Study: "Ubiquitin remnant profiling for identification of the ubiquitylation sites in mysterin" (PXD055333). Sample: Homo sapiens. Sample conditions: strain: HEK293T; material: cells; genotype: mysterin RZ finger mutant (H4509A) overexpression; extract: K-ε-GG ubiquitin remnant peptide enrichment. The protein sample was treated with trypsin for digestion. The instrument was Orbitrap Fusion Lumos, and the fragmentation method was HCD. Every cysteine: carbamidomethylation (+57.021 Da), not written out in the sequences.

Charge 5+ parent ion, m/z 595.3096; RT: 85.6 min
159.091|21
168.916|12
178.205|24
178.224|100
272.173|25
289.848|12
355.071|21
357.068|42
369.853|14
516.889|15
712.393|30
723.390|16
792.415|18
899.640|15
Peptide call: IWPEIK[GG]VPRPDALDNESWGFVHPR - toss-up, 60%
Fragment annotation: {"272.17": "y2", "712.39": "y6", "723.39": "b11^2", "159.09": "W immonium"}